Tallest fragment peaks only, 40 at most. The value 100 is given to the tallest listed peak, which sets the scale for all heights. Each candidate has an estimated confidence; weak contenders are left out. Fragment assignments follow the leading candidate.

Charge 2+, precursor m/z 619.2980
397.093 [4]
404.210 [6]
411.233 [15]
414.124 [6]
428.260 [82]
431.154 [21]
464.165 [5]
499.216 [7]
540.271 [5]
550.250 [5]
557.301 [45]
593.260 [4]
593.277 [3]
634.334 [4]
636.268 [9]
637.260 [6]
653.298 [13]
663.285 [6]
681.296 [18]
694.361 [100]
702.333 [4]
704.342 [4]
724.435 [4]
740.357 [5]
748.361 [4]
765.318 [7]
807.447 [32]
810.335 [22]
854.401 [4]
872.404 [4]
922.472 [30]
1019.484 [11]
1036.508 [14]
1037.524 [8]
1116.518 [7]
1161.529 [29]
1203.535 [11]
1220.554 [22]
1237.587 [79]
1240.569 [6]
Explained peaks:
m/z 428.26: y4
m/z 557.30: y5 +E
m/z 694.36: y6 +H
m/z 807.45: y7 +L
m/z 922.47: y8 +D
m/z 1036.51: y9 +N
m/z 431.15: b4
m/z 681.30: b6 +LH
m/z 810.34: b7 +E
m/z 411.23: y4-NH3
m/z 540.27: y5-NH3
m/z 1019.48: y9-NH3
m/z 414.12: b4-NH3
m/z 663.29: b6-H2O
m/z 653.30: a6
m/z 1237.59: precursor
ID: SNNDLHEPGVR
Match probability: 99%
Lower-ranked matches: none in contention
Chemical formula: C50H80N18O19 | Theoretical neutral mass: 1236.5847 Da | Share of listed intensity explained: 74% | Bond coverage: 6 of 10 | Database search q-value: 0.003 | Source protein: Ribonuclease inhibitor (Rnh1, Q91VI7) | Protein's organism: Mus musculus | Measured neutral mass: 1236.581 Da | Stretches of unproven order: S1-N2, P8-R11

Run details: The sample is from Mus musculus. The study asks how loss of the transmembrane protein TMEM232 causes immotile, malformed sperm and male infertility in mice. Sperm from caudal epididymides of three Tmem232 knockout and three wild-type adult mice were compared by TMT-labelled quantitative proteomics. The sample: material: sperm from caudal epididymis; time: 8 weeks old; multiplexed genotypes: Tmem232 knockout and wild type. Digestion protease: trypsin. Instrument | timsTOF Pro. The peak lists were processed by MaxQuant, which moves fragments of known charge to their 1+ m/z.